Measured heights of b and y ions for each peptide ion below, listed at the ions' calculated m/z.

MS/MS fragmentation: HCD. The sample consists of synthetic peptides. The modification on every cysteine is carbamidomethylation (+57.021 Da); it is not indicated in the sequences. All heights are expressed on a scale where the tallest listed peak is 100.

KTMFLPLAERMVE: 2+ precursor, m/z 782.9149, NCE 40
148.060 7 y1
230.150 8 b2
247.129 1 y2
361.190 3 b3
508.259 3 b4
534.270 14 y4
621.343 3 b5
718.396 1 b6
734.350 8 y6
847.434 7 y7
944.487 100 y8
1057.571 22 y9
1204.639 14 y10
1335.680 11 y11
1436.728 6 y12

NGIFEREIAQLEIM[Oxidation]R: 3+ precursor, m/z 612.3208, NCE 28
172.072 26 b2
175.119 3 y1
285.156 34 b3
322.154 3 y2
339.186 3 y5(2+)
403.215 2 y6(2+)
423.709 2 b7(2+)
435.238 10 y3
438.734 2 y7(2+)
480.251 2 b8(2+)
515.769 2 b9(2+)
564.281 19 y4
579.799 3 b10(2+)
637.848 4 y10(2+)
677.365 19 y5
702.369 11 y11(2+)
775.903 100 y12(2+)
805.424 10 y6
832.445 11 y13(2+)
846.410 7 b7
860.956 8 y14(2+)
876.461 7 y7
959.495 4 b8
1030.532 6 b9
1158.590 4 b10

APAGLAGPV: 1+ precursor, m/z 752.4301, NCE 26
169.097 4 b2
215.139 16 y2
240.134 3 b3
272.160 10 y3
297.156 8 b4
343.198 8 y4
410.240 66 b5
456.282 6 y5
481.277 100 b6
513.303 13 y6
538.298 86 b7
584.340 6 y7
635.351 5 b8
681.393 12 y8

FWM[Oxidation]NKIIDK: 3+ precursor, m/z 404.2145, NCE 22
147.113 8 y1
244.658 3 y4(2+)
262.140 6 y2
308.705 1 y5(2+)
334.155 10 b2
362.168 2 b5(2+)
365.727 3 y6(2+)
375.224 14 y3
418.710 3 b6(2+)
439.244 46 y7(2+)
481.190 2 b3
488.308 8 y4
532.284 100 y8(2+)
723.328 4 b5
730.446 2 y6
836.412 3 b6

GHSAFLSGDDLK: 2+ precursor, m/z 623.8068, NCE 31
147.113 18 y1
195.088 100 b2
260.197 33 y2
282.120 23 b3
353.157 10 b4
375.224 10 y3
490.251 3 y4
500.225 12 b5
547.272 11 y5
595.296 10 y11(2+)
613.309 10 b6
634.304 27 y6
700.341 4 b7
747.388 20 y7
872.390 2 b9
894.457 25 y8
965.494 30 y9
987.417 13 b10
1052.526 70 y10
1100.501 4 b11

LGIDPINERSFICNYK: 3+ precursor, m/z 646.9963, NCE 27
147.113 5 y1
171.113 9 b2
284.197 3 b3
310.176 2 y2
399.224 11 b4
424.219 2 y3
544.271 1 y8(2+)
584.250 3 y4
665.814 4 y10(2+)
697.334 1 y5
722.356 4 y11(2+)
770.882 100 y12(2+)
828.396 47 y13(2+)
884.938 12 y14(2+)
913.449 47 y15(2+)

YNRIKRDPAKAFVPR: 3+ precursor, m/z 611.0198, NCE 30
175.119 5 y1
272.172 3 y2
359.224 1 y6(2+)
371.240 1 y3
394.742 1 y7(2+)
416.251 5 b6(2+)
434.215 3 b3
443.269 10 y8(2+)
473.764 100 b7(2+)
518.309 5 y4
557.809 1 b9(2+)
578.833 1 y10(2+)
589.346 8 y5
621.857 2 b10(2+)
642.880 1 y11(2+)
657.375 2 b11(2+)
675.394 1 b5
699.422 6 y12(2+)
717.441 3 y6
730.910 2 b12(2+)
780.444 5 b13(2+)
788.478 1 y7
828.970 2 b14(2+)
885.531 34 y8
1000.557 2 y9

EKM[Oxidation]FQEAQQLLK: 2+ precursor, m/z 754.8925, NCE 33
147.113 55 y1
258.145 34 b2
260.197 64 y2
373.281 34 y3
405.180 39 b3
501.340 28 y4
504.726 10 b8(2+)
568.756 13 b9(2+)
625.298 4 b10(2+)
626.324 4 y10(2+)
629.398 24 y5
680.307 7 b5
690.371 18 y11(2+)
700.435 63 y6
809.350 4 b6
829.478 88 y7
880.387 9 b7
957.536 63 y8
1008.445 9 b8
1104.605 100 y9
1136.504 9 b9
1249.588 7 b10
1251.640 40 y10
1362.672 3 b11

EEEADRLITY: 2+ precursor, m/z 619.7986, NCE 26
182.081 41 y1
259.092 13 b2
283.129 100 y2
388.135 3 b3
396.213 2 y3
422.196 4 b7(2+)
478.738 3 b8(2+)
529.262 7 b9(2+)
665.398 4 y5
730.300 3 b6
780.425 12 y6
843.384 14 b7
851.462 19 y7
956.468 67 b8
980.505 32 y8
1057.516 15 b9
1109.547 2 y9

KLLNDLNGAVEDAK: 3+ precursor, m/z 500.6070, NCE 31
147.113 26 y1
218.150 41 y2
242.186 12 b2
281.148 9 y5(2+)
292.674 3 b5(2+)
333.177 21 y3
355.270 9 b3
406.237 3 b7(2+)
434.748 7 b8(2+)
462.219 52 y4
469.313 5 b4
561.288 83 y5
584.340 100 b5
632.325 18 y6
689.346 50 y7
697.424 23 b6
803.389 35 y8
811.467 6 b7
868.489 8 b8
939.526 4 b9

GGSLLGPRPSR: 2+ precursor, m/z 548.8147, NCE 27
175.119 100 y1
202.082 36 b3
262.151 6 y2
306.682 17 y5(2+)
315.166 97 b4
335.193 47 y6(2+)
359.204 100 y3
369.716 6 b8(2+)
391.735 28 y7(2+)
428.250 47 b5
448.277 28 y8(2+)
485.272 17 b6
491.793 22 y9(2+)
612.358 19 y5
669.379 42 y6
738.426 67 b8
782.463 14 y7
922.510 58 b10

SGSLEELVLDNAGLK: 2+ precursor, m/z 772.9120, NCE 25
145.061 2 b2
147.113 6 y1
232.093 16 b3
260.197 3 y2
317.218 11 y3
345.177 9 b4
388.255 5 y4
474.219 18 b5
502.298 15 y5
603.262 21 b6
617.325 49 y6
657.369 4 y12(2+)
716.346 33 b7
730.409 100 y7
815.415 29 b8
829.478 90 y8
928.499 9 b9
942.562 51 y9
1043.526 2 b10
1071.604 55 y10
1200.647 42 y11
1228.606 3 b12
1285.627 1 b13
1313.731 3 y12
1398.711 2 b14

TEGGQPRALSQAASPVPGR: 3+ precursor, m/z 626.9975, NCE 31
175.119 2 y1
231.098 31 b2
263.161 11 y5(2+)
288.119 3 b3
306.677 6 y6(2+)
329.193 25 y3
345.140 2 b4
428.262 4 y4
441.743 4 y9(2+)
455.741 2 b9(2+)
473.199 5 b5
499.257 2 b10(2+)
525.314 73 y5
563.286 9 b11(2+)
598.805 14 b12(2+)
612.346 48 y6
634.323 3 b13(2+)
677.839 2 b14(2+)
683.383 38 y7
703.897 32 y14(2+)
754.421 19 y8
767.926 3 y15(2+)
796.437 8 y16(2+)
824.948 100 y17(2+)
882.479 6 y9
889.469 6 y18(2+)
910.474 7 b9
969.511 4 y10
997.506 7 b10
1125.565 5 b11
1196.602 4 b12
1267.639 3 b13
1354.671 3 b14